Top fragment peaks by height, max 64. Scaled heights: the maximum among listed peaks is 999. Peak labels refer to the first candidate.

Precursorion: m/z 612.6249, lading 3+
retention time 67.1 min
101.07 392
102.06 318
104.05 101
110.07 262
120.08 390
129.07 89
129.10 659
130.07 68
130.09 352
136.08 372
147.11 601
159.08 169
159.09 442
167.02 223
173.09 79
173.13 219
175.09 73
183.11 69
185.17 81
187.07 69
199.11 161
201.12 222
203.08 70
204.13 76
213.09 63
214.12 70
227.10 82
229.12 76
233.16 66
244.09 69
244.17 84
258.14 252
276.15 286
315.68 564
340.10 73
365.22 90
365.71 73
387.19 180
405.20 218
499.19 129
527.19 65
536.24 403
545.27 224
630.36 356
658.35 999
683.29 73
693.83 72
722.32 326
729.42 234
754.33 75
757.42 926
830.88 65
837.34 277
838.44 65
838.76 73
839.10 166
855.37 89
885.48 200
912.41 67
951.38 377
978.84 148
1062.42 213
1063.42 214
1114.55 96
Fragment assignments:
101.07  imm. Q
102.06  imm. E
104.05  imm. M
129.10  y1-H2O
130.07  y2-NH3++
130.09  y1-NH3
147.11  y1
159.08  b2
159.09  imm. W
258.14  y2-H2O
276.15  y2
387.19  y3-H2O
405.20  y3
536.24  y4
545.27  b5
630.36  a6
658.35  b6
722.32  y5
729.42  a7
757.42  b7
830.88  y13-NH3++
837.34  y6
885.48  b8
951.38  y7
1062.42  y8-NH3
1063.42  y8-NH3 isotope
1114.55  b10
Sequences that fit:
1. ASERTLVQNDWMEEK - almost certain
Mass error: +0.5 ppm
Cleavages seen: 11 of 14
From protein: ATP-dependent DNA helicase Q5 (RECQL5, O94762)
Measured neutral mass: 1834.853 Da

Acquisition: Sample from Homo sapiens. Recorded for this sample: method: Q Exactive, LC-MS/MS. The proteins underwent trypsin digestion. Precursor fragmentation: HCD.